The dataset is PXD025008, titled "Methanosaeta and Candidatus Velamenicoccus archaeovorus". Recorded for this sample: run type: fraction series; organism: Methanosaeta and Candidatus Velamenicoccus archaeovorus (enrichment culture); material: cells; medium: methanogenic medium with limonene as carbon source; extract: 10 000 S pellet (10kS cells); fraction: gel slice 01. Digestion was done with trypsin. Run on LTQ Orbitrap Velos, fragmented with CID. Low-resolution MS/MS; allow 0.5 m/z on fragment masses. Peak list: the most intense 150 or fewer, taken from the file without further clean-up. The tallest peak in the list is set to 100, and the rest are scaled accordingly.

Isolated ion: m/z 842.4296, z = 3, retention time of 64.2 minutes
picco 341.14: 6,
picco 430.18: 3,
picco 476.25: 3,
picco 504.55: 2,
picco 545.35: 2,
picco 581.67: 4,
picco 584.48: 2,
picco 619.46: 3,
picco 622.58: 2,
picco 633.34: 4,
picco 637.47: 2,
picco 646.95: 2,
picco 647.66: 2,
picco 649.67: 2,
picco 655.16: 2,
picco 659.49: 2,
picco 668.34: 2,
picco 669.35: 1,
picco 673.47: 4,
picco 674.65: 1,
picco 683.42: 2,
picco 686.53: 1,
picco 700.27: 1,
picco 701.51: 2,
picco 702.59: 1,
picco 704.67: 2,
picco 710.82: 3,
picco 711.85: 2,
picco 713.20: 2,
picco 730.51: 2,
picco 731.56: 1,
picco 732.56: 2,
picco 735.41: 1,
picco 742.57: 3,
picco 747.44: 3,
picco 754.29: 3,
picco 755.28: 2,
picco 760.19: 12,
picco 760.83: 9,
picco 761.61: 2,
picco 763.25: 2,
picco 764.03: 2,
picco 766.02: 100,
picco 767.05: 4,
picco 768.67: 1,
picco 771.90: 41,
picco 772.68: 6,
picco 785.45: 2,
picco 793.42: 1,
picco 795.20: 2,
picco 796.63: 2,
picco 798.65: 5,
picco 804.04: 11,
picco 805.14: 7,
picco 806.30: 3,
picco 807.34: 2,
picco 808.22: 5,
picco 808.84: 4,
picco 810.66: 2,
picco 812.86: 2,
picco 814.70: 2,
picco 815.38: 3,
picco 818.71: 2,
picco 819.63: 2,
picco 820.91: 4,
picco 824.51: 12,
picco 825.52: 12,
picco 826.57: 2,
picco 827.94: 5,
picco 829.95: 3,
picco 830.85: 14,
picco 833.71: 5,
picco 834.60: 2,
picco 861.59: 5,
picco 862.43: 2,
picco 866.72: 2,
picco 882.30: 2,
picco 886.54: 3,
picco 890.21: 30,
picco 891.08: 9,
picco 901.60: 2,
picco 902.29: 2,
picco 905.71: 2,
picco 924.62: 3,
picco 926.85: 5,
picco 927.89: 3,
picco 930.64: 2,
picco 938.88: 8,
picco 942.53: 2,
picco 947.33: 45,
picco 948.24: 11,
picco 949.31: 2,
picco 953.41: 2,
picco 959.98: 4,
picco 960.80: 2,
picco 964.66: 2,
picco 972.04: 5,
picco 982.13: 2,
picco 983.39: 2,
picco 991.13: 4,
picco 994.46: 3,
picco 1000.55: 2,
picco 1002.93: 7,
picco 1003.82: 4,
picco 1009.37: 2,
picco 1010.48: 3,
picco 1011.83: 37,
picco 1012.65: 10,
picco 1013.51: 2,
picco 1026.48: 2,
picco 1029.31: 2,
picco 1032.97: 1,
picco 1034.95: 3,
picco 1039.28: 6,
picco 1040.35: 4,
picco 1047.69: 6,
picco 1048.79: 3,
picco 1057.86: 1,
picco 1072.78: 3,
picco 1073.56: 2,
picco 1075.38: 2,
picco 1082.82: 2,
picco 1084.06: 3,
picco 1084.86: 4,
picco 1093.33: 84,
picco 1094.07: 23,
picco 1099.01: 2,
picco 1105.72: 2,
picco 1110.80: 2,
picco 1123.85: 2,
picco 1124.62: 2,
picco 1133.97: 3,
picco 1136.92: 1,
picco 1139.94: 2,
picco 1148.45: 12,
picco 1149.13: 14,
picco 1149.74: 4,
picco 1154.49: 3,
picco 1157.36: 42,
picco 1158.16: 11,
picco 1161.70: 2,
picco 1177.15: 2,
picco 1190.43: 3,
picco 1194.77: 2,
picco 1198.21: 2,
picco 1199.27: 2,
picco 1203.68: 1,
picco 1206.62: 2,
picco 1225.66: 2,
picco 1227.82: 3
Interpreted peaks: 1093.33 is y18++, 947.33 is y16++, 1157.36 is y19++, 771.90 is y19+++, 1011.83 is y17++, 890.21 is y15++ or b15++, 1148.45 is y19-H2O++ or y19-NH3++, 804.04 is y13++, 633.34 is b5, 619.46 is y5
Candidate: LVQYENGDWQMLVDSKPYVIK - near certain
Error: -0.1 ppm; Matched intensity: 35%; Backbone bonds with an ion: 6 of 20; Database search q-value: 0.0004; Residues whose order the peaks leave open: L1-V2, N6-D8, W9-K16, P17-K21